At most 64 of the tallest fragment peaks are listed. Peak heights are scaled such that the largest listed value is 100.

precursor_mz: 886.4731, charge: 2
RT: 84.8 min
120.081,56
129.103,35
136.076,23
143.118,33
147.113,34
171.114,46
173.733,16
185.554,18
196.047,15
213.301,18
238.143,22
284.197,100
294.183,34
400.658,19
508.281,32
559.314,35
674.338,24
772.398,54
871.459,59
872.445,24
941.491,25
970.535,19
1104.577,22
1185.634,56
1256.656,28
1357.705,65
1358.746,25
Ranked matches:
#1 GILMTASQVVTYDVFK | 0.99
Theoretical neutral mass: 1770.9226 Da | Precursor error: +5.1 ppm | Matched intensity: 72% | Bond coverage: 11 of 15 | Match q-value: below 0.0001 | From protein: Mitochondrial dicarboxylate transporter (DIC1, Q06143) | Location: 178-193 | Species: Saccharomyces cerevisiae | Neutral mass: 1770.932 Da
What each peak is:
120.081,immonium F
129.103,y1-18
136.076,immonium Y
143.118,a2
147.113,y1
171.114,b2
284.197,b3
294.183,y2
508.281,y4
772.398,y6
871.459,y7
970.535,y8
1185.634,y10
1256.656,y11
1357.705,y12

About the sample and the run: Sample organism: Saccharomyces cerevisiae. Recorded for this sample: material: mitochondria; genotype: wild type; method: Orbitrap Exploris 480, DDA positive mode. Digestion of the proteins employed trypsin. Frag. method: HCD.